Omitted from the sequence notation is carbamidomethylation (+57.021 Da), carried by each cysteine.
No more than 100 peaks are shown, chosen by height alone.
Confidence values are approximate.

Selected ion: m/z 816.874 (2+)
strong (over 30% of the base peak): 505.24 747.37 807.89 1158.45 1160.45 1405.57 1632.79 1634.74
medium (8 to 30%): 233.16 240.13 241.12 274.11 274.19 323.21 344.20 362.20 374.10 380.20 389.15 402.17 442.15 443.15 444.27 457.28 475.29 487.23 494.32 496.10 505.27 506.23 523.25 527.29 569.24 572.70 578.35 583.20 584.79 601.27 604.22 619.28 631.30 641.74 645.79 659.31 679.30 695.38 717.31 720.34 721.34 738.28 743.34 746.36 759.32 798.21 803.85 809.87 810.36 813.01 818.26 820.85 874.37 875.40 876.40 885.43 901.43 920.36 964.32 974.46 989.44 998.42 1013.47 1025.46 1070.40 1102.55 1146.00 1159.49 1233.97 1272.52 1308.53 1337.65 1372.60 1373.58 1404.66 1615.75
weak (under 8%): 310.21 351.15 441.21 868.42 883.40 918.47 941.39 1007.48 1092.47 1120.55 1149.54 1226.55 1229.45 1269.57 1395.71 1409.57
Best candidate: FITICDYTNPCTK
Reliability: secure, 99%
Alternatives: nothing close
Modifications: only the fixed ones
Formula: C71H109N17O23S2
Intensity explained: 25%
Protein match: Myeloid differentiation primary response protein MyD88 (Myd88, P22366)
Position in protein: 270-282
Order taken from the database: P10-K13
Annotation:
344.20: b3-H2O+
362.20: b3+
389.15: int(ICD)
457.28: b4-H2O+
475.29: b4+
487.23: y4-H2O+
505.24: y4+
601.27: y5-H2O+
619.28: y5+
720.34: y6+
743.34: y12++
883.40: y7+
998.42: y8+
1158.45: y9+
1372.60: y11+

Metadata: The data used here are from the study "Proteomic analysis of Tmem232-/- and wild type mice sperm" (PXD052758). The sample was obtained from Mus musculus. Conditions of this sample: material: sperm from caudal epididymis; time: 8 weeks old; multiplexed genotypes: Tmem232 knockout and wild type. The proteins had been digested by trypsin. Note that the instrument was timsTOF Pro. Where isotope peaks gave a fragment's charge, it was converted to its singly charged m/z.